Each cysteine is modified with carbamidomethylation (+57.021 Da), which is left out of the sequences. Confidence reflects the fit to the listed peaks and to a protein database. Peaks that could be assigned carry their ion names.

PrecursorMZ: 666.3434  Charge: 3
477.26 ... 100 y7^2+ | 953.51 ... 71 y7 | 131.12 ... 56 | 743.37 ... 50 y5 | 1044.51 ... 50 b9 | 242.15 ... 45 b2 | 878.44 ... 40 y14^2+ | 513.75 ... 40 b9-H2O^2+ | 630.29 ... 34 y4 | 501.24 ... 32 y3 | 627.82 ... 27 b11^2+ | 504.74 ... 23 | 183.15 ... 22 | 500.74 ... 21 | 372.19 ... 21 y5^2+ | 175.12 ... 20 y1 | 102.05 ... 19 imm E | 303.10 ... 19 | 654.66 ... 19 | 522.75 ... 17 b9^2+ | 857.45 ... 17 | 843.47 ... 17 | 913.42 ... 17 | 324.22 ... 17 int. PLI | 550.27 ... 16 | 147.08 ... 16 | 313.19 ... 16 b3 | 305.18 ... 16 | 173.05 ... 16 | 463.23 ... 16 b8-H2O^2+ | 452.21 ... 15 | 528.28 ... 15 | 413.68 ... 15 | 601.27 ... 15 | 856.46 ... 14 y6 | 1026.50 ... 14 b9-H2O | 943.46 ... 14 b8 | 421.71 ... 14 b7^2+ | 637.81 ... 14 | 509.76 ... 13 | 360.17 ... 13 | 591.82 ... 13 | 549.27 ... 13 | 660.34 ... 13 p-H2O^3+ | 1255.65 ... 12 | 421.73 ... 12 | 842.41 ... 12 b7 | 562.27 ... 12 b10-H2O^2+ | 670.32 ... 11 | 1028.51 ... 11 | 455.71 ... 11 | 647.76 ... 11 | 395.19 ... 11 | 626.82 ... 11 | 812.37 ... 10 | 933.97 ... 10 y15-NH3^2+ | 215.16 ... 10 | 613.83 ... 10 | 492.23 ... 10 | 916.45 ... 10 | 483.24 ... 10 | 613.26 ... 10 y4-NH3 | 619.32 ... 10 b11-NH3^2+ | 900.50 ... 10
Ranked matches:
1. LQAYHTQTTPLIEYYR (99%)
PTMs: none; Molecular formula: C92H137N23O27; Calculated monoisotopic mass: 1996.0054 Da; Error: +1.5 ppm; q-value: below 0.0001; Protein: Adenylate kinase 2, mitochondrial (AK2, P54819); Precursor neutral mass: 1996.008 Da; Residues the ladder does not order: L1-Q2, Y4-Q7

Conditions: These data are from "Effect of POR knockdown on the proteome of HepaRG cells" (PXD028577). Sample origin: Homo sapiens. Experimental condition: strain: HepaRG; material: differentiated HepaRG cells. Protein cleavage by trypsin. What were the spectra measured on? 6550 iFunnel Q-TOF LC/MS.